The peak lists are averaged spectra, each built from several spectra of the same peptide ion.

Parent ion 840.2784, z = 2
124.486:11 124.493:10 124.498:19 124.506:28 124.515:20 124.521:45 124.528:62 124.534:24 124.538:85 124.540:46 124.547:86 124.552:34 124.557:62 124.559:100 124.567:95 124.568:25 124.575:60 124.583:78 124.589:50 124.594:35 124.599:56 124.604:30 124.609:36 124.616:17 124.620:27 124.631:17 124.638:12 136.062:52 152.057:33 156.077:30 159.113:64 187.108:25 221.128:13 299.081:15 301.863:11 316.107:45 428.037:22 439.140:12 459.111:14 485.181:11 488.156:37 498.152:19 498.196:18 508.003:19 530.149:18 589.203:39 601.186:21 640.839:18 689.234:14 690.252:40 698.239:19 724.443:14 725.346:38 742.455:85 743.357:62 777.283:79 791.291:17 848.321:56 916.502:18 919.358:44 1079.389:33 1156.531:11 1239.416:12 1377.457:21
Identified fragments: 156.077 = y1; 316.107 = y2; 488.156 = y4; 589.203 = y5; 690.252 = y6; 777.283 = y7; 848.321 = y8; 919.358 = y9; 1079.389 = y10; 1239.416 = y11; 187.108 = b2; 698.239 = y13-H3PO4++; 159.113 = a2; 791.291 = p-H3PO4++
Top hit: SVSS(ph)C(cam)C(cam)AASTTGDC(cam)H (prob. 60%); SVS(ph)SC(cam)C(cam)AASTTGDC(cam)H (prob. 35%)

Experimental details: The sample was obtained from Escherichia coli. For these spectra the fragmentation method was HCD.